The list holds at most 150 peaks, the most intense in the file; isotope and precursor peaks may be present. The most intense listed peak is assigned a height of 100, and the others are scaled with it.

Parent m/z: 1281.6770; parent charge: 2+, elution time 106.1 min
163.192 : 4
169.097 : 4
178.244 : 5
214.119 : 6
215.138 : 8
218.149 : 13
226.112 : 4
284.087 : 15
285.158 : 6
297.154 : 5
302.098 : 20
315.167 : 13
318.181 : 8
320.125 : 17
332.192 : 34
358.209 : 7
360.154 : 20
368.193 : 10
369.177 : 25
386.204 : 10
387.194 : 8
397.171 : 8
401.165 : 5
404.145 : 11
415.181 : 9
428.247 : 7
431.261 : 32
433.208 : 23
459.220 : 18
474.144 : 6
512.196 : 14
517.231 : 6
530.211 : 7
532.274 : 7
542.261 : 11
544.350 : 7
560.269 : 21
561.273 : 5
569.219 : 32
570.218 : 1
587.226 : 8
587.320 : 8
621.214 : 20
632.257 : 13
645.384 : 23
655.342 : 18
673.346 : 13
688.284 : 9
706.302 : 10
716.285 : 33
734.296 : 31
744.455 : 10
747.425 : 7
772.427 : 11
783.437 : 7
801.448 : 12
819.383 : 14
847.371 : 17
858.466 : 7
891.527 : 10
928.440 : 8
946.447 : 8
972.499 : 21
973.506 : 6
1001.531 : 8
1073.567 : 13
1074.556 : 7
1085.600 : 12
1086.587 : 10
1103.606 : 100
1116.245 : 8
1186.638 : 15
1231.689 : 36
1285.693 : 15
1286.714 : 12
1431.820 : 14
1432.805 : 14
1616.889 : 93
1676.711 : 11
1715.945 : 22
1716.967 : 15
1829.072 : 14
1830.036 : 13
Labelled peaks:
- y2, 218.149
- y3, 332.192
- y4, 431.261
- y5, 544.350
- y6, 645.384
- y7, 744.455
- y8, 891.527
- y10, 1103.606
- y11, 1231.689
- y13, 1431.820
- y16, 1616.889
- y17, 1715.945
- y18, 1829.072
- b3, 302.098
- b4, 415.181
- b5, 530.211
- b6, 587.226
- b7, 734.296
- b8, 847.371
- b9, 946.447
- y3-NH3, 315.167
- y10-H2O, 1085.600
- y10-NH3, 1086.587
- b3-H2O, 284.087
- b4-H2O, 397.171
- b5-H2O, 512.196
- b6-H2O, 569.219
- b7-H2O, 716.285
- b9-H2O, 928.440
- a7, 706.302
- a8, 819.383
- VN internal, 214.119
- TI internal, 215.138
- GFL internal, 318.181
- DGF internal, 320.125
- PDF internal, 360.154
- GDID internal, 401.165
- TIVN internal, 428.247
- IDGF internal, 433.208
- PDFV internal, 459.220
- PDFVT internal, 560.269
- PDFVT internal isotope, 561.273
- b6-H2O isotope, 570.218
Match: EGDIDGFLVGGASLKPDFVTIVNAK
Assignment confidence: very high
Not ruled out: n/a
Mods: none; Chemical formula: C116H184N28O37; Theoretical neutral mass: 2561.3377 Da; Precursor mass error: +0.7 ppm; Intensity explained: 66%; Measured neutral mass: 2561.339 Da

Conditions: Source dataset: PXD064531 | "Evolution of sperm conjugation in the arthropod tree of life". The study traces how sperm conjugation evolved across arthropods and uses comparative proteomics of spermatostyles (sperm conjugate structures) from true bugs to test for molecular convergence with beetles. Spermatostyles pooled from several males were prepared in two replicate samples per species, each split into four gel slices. For digestion, trypsin was used. Run on Orbitrap Fusion Lumos.